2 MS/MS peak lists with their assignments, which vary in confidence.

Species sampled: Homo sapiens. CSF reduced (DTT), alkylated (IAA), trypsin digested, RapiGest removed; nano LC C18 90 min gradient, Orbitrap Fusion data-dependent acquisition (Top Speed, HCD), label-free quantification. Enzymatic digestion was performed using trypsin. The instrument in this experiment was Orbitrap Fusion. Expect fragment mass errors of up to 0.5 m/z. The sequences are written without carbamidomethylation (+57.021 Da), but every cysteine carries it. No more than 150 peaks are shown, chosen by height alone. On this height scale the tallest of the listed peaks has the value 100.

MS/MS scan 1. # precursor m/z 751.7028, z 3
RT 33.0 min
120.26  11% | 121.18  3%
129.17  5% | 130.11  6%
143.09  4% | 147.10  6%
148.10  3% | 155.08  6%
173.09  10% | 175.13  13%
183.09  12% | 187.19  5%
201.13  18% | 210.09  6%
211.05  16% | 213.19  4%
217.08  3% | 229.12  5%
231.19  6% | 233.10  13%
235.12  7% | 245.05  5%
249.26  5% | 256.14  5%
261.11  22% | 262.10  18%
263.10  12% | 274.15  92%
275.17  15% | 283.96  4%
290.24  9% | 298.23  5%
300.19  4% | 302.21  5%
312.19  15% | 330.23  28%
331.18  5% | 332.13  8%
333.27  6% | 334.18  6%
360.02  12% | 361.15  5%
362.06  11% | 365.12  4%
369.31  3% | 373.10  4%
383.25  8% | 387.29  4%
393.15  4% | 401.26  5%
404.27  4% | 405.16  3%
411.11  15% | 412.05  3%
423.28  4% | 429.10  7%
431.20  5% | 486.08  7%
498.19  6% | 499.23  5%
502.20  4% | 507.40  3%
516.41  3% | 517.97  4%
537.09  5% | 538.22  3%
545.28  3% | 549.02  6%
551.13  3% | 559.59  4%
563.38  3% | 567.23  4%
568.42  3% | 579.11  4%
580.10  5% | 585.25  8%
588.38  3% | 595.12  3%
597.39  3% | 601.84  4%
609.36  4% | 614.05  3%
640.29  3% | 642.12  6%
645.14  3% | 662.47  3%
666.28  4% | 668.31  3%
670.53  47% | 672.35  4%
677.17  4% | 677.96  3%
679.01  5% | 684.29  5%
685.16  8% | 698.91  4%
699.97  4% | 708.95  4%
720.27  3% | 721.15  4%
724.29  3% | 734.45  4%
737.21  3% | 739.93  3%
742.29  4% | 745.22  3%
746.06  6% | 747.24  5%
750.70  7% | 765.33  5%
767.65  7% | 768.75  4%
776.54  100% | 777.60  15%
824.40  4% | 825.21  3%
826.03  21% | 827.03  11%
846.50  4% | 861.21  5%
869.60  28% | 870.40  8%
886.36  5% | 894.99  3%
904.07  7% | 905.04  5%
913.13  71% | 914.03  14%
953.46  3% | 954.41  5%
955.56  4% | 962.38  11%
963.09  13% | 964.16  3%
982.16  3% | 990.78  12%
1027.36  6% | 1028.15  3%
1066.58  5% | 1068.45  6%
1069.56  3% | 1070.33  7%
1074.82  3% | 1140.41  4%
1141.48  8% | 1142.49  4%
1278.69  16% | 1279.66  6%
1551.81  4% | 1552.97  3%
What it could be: {"Q[Deamidated]AEVSSVPDHLTSCVRPDVR": "99%"}
Molecular formula: C93H153N29O34S
Theoretical neutral mass: 2252.0855 Da
Explained intensity: 43%
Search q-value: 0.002
Protein match: Autotaxin (ENPP2, Q13822)
Measured neutral mass: 2252.087 Da
Identified fragments:
mz,ion
173.09,a2
175.13,y1
183.09,b2-H2O
201.13,b2
256.14,y2-H2O
274.15,y2
312.19,b3-H2O
330.23,b3
411.11,b4-H2O
412.05,b4-H2O iso1
498.19,b5-H2O
585.25,b6-H2O
601.84,y10++
670.53,y11++
684.29,b7-H2O
685.16,y18+++
776.54,y13++
826.03,y14++
869.60,y15++
913.13,y16++
962.38,y17++
990.78,b18++
1551.81,y13
1552.97,y13 iso1

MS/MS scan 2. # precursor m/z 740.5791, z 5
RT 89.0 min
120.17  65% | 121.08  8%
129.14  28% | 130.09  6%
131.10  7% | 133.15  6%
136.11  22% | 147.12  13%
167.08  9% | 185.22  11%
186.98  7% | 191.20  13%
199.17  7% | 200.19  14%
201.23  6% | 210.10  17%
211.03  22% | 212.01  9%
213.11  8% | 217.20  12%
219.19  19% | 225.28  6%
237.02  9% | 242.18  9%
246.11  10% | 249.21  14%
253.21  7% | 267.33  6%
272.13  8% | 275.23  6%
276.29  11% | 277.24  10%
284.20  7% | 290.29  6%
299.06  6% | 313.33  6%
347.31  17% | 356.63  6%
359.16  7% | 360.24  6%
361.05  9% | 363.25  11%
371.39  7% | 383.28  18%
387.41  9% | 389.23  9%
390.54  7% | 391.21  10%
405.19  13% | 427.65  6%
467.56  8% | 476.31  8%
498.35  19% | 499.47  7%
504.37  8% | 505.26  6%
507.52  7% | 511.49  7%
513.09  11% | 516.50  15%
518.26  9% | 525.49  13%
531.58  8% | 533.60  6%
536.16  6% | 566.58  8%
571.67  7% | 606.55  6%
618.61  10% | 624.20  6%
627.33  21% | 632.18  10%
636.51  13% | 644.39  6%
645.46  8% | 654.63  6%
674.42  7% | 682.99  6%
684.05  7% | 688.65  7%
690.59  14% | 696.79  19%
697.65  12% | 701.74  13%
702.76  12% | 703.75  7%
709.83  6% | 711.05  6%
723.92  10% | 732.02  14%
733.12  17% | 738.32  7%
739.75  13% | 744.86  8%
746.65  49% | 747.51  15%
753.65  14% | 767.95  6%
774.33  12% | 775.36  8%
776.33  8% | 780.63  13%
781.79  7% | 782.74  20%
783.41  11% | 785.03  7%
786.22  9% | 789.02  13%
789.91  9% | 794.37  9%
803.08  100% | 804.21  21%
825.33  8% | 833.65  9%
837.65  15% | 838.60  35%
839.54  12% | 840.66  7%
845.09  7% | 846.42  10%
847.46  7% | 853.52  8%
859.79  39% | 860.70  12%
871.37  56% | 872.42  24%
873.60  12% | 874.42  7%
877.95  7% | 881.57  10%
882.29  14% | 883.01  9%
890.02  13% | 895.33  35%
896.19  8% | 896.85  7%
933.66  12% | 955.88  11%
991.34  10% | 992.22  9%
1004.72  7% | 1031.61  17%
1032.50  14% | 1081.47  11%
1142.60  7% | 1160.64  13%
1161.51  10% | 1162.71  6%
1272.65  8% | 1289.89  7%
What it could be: {"FKDLGEENFKALVLIAFAQYLQQ[Deamidated]CPFEDHVK": "75%", "FKDLGEENFKALVLIAFAQYLQ[Deamidated]QCPFEDHVK": "15%"}
Too few site-determining ions to place the modification firmly.
Protein match: Albumin (ALB, P02768)
Measured neutral mass: 3697.859 Da
Identified fragments for the first candidate:
mz,ion
120.17,imm. F
129.14,y1-H2O
136.11,imm. Y
147.12,y1
246.11,y2
276.29,b2
363.25,a3
383.28,y3
391.21,b3
498.35,y4
499.47,y4 iso1
504.37,b4
627.33,y5
746.65,b13++
774.33,y6
803.08,b14++
853.52,y7-H2O
859.79,b15++
871.37,y7
872.42,y7 iso1
895.33,b16++
955.88,y15++
1031.61,y8
1032.50,y8 iso1
1160.64,y9
1161.51,y9 iso1